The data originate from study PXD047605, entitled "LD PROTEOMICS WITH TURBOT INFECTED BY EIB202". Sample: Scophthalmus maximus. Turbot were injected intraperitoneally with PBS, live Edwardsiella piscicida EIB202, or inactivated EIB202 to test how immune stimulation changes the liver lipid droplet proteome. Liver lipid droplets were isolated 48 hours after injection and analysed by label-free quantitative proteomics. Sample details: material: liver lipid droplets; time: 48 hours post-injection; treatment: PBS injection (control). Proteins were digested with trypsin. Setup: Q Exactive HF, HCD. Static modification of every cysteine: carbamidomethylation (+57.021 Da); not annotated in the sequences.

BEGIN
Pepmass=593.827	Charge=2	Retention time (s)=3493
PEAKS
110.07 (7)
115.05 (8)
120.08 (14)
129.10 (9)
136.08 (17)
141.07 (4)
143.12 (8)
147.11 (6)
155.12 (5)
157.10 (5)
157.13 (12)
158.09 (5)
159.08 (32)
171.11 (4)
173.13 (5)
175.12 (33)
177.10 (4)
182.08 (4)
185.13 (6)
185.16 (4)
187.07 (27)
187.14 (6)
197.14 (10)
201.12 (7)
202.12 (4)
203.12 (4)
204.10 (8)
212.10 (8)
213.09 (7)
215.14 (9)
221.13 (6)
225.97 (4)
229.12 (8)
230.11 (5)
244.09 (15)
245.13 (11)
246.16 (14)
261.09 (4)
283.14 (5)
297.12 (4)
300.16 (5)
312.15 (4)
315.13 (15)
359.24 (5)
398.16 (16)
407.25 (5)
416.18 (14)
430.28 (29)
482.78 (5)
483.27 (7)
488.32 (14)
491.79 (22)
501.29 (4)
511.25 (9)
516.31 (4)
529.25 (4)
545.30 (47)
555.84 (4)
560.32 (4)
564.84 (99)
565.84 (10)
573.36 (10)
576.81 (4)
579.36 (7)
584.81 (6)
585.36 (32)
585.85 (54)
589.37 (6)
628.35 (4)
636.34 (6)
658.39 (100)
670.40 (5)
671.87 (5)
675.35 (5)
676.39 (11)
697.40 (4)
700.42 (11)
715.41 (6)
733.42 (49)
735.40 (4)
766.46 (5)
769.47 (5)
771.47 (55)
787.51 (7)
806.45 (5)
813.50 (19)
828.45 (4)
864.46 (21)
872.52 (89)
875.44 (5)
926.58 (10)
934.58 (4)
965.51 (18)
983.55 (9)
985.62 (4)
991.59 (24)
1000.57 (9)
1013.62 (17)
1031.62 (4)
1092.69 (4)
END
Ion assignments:
658.39 y6
872.52 y8
771.47 y7
545.30 y5
175.12 y1
159.08 a2
430.28 y4
187.07 b2
491.79 y9-H2O++
398.16 b4-H2O
315.13 b3
246.16 y2
416.18 b4
157.13 internal AI-CO
215.14 internal TL
511.25 b5-H2O
1000.57 y9
983.55 y9-NH3
212.10 internal QT-H2O
229.12 internal LD
201.12 internal LD-CO
584.81 prec-H2O++
185.13 internal AI
187.14 internal TL-CO
230.11 internal QT
359.24 y3
300.16 internal LDA
158.09 y1-NH3
297.12 b3-H2O
202.12 internal QT-CO
Best match: DAQTLLDAIAR - firm, 99%
Elemental formula: C50H87N15O18 | Share of listed intensity explained: 46% | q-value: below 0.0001 | Observed mass: 1185.639 Da
Apparently also in the isolation window: GGEMVETLTMGSTSLIR (3+, m/z 594.63): b2 115.05, b3 244.09, y4 488.32, y5 589.37, y7 733.42, y8 864.46, y9 965.51